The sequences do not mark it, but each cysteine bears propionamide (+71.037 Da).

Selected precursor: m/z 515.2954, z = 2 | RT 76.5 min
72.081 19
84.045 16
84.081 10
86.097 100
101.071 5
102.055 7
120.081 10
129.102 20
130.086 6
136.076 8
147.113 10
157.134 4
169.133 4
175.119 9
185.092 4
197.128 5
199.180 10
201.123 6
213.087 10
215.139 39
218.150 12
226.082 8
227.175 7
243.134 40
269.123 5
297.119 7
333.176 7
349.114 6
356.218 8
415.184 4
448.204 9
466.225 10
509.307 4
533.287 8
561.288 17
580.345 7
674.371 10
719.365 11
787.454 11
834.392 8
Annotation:
86.097: Imm-L/I
243.134: b2
215.139: a2
129.102: y1-H2O
561.288: y5
84.045: Imm-E-H2O
218.150: y2
787.454: y7
147.113: y1
84.081: Imm-K-NH3
674.371: y6
199.180: int LI-CO
448.204: y4
356.218: b3
102.055: Imm-E
333.176: y3
227.175: int LI
201.123: y2-NH3
130.086: y1-NH3
415.184: int IDDA
Top candidate: LELIIDDAK, probability 0.99
PTMs: none
Chemical formula: C46H80N10O16
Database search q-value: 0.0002
Measured neutral mass: 1028.576 Da
Order not fixed by the main ion series: L1-E2

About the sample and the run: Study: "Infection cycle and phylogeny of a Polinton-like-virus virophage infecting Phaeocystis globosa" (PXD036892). The study isolates and characterises a virophage (PgVV-14T) that co-infects the alga Phaeocystis globosa together with the giant virus PgV-14T. Proteomics was done on purified viral particles, a virophage-only lysate, and infected versus control cells at early, middle and late infection (4, 6 and 8 h). Experimental condition: method: Q Exactive HF. The proteins were cleaved with trypsin. For these spectra the fragmentation method was HCD.